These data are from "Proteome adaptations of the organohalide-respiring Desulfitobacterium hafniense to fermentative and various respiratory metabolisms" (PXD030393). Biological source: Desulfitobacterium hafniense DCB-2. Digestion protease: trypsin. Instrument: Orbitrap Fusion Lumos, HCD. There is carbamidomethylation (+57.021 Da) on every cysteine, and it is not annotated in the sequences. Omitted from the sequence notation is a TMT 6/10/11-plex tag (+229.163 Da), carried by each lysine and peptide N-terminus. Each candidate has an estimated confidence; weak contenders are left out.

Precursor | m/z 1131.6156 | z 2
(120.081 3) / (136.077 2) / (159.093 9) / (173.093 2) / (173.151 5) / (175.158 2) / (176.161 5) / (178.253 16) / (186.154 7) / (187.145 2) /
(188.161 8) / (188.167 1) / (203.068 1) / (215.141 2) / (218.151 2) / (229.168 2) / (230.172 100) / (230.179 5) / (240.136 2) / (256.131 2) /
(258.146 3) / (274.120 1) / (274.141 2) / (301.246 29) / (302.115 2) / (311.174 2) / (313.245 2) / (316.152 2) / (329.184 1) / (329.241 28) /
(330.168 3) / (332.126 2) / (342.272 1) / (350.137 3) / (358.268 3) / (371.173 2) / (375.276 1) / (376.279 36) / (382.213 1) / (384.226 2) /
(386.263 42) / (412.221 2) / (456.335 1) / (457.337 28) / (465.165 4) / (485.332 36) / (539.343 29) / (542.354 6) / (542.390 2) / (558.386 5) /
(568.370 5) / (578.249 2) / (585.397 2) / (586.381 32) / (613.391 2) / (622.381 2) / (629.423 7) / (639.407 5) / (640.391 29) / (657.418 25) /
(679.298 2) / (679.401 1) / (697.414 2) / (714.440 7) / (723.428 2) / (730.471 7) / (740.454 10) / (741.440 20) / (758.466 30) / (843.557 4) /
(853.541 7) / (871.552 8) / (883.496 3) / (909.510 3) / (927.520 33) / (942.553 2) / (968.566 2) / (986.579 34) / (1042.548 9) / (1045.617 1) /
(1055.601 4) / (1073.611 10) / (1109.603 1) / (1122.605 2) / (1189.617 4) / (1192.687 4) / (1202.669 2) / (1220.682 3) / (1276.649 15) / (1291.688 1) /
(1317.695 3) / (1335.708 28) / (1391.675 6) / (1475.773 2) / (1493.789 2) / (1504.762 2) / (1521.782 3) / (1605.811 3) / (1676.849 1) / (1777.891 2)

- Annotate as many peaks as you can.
  imm(F) 120.08
imm(Y) 136.08
imm(W) 159.09
TA internal 173.09
TI-CO internal 187.15
DS internal 203.07
TI internal 215.14
whole tag 230.17
GVT-H2O internal 240.14
TAT-H2O internal 256.13
GVT internal 258.15
DW-CO internal 274.12
TAT internal 274.14
a1 301.25
DW internal 302.12
IDS internal 316.15
GVTA internal 329.18
b1 329.24
TID internal 330.17
DSF-H2O internal 332.13
DSF internal 350.14
a2 358.27
y1 376.28
b2 386.26
a3 457.34
DSFD internal 465.17
b3 485.33
y2 539.34
a4 558.39
b4-H2O 568.37
b4 586.38
y3-H2O 622.38
a5 629.42
b5-H2O 639.41
y3 640.39
b5 657.42
y4-H2O 723.43
a6 730.47
b6-H2O 740.45
y4 741.44
b6 758.47
a7 843.56
b7-H2O 853.54
b7 871.55
y5-H2O 909.51
y5 927.52
b8-H2O 968.57
b8 986.58
y6 1042.55
a9 1045.62
b9-H2O 1055.60
b9 1073.61
precursor-H2O(2+) 1122.61
y7 1189.62
a10 1192.69
b10-H2O 1202.67
b10 1220.68
y8 1276.65
b11-H2O 1317.70
b11 1335.71
y9 1391.68
a12 1493.79
y10 1504.76
b12 1521.78
y11 1605.81
y12 1676.85
y13 1777.89

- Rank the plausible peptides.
  VGVTATIDSFDWTTYK
How sure: high

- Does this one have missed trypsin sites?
  There are none.

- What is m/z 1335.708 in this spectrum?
  m/z 1335.708 is due to b11, that is, the first 11 residues (VGVTATIDSFD), charge 1+.